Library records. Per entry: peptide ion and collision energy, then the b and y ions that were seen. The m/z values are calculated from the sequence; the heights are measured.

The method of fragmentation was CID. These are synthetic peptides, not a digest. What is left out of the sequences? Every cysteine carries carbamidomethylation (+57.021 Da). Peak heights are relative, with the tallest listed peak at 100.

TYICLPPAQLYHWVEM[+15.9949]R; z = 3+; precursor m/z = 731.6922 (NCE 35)
226.102 1 y3^2
265.118 5 b2
322.154 1 y2
378.202 3 b3
437.205 1 y6^2
451.197 1 y3
518.737 1 y7^2
538.233 4 b4
550.265 1 y4
575.279 1 y8^2
639.308 1 y9^2
651.317 10 b5
674.827 1 y10^2
723.353 4 y11^2
736.345 1 y5
748.370 1 b6
771.880 100 y12^2
822.406 1 b13^2
828.422 30 y13^2
873.404 1 y6
908.437 69 y14^2
916.460 1 b8
964.979 54 y15^2
1009.979 1 b16^2
1036.467 1 y7
1044.518 1 b9
1149.551 1 y8
1157.602 1 b10
1320.666 1 b11
1348.647 1 y10

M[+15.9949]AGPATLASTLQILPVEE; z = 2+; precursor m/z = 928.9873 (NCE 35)
276.101 1 b3
277.103 2 y2
373.154 1 b4
376.171 3 y3
444.191 1 b5
473.224 57 y4
545.239 1 b6
586.308 48 y5
658.323 3 b7
699.392 6 y6
729.360 6 b8
816.392 5 b9
827.451 16 y7
917.440 5 b10
940.535 3 y8
1030.524 10 b11
1041.583 3 y9
1128.615 6 y10
1158.582 7 b12
1199.652 3 y11
1271.666 57 b13
1312.736 2 y12
1384.750 100 b14
1413.784 2 y13
1484.821 1 y14
1580.872 9 b16
1581.873 5 y15
1709.914 1 b17
1709.932 1 y17

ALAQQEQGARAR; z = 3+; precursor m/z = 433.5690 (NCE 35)
175.119 1 y1
185.128 14 b2
237.151 1 y4^2
246.156 1 y2
256.166 4 b3
265.662 2 y5^2
329.691 3 y6^2
384.224 2 b4
394.212 8 y7^2
402.257 1 y3
458.241 20 y8^2
473.294 1 y4
512.283 2 b5
522.271 18 y9^2
527.275 1 b10^2
530.316 1 y5
557.789 100 y10^2
562.794 1 b11^2
614.331 1 y11^2
641.325 1 b6
658.374 1 y6
769.384 1 b7
787.417 1 y7
897.442 1 b9

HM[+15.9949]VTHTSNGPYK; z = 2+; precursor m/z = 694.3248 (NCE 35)
285.102 14 b2
384.170 4 b3
407.229 10 y3
464.250 11 y4
485.218 7 b4
491.214 2 b9^2
539.740 8 b10^2
578.293 11 y5
621.272 18 b11^2
622.277 14 b5
625.795 100 y11^2
665.325 9 y6
723.324 6 b6
766.373 23 y7
810.356 2 b7
903.432 18 y8
924.399 5 b8
981.421 9 b9
1004.480 31 y9
1103.548 79 y10
1241.537 2 b11
1250.583 8 y11

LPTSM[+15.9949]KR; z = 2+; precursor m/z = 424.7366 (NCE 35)
175.119 6 y1
211.144 5 b2
269.144 1 y4^2
303.214 2 y2
312.192 3 b3
319.668 16 y5^2
368.195 100 y6^2
399.224 1 b4
450.249 1 y3
537.281 6 y4
546.259 2 b5
638.329 21 y5
674.354 5 b6
735.382 5 y6

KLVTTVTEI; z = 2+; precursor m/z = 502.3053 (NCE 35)
242.186 3 b2
261.145 10 y2
272.179 1 b5^2
321.713 1 b6^2
341.255 36 b3
362.192 35 y3
372.237 4 b7^2
436.758 21 b8^2
442.302 13 b4
461.261 10 y4
543.350 13 b5
562.308 9 y5
642.419 60 b6
663.356 28 y6
743.466 40 b7
762.424 4 y7
872.509 100 b8
875.508 1 y8

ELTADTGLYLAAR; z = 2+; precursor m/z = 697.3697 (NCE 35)
243.134 4 b2
246.156 20 y2
317.193 32 y3
344.182 5 b3
415.219 3 b4
430.277 49 y4
490.264 2 y9^2
525.783 2 y10^2
530.246 13 b5
576.306 31 y11^2
593.341 69 y5
631.293 14 b6
632.848 6 y12^2
688.315 100 b7
706.425 20 y6
763.446 68 y7
801.399 20 b8
864.494 56 y8
964.462 13 b9
979.521 62 y9
1050.558 26 y10
1077.546 15 b10
1148.583 16 b11
1151.605 41 y11
1219.620 11 b12
1264.690 1 y12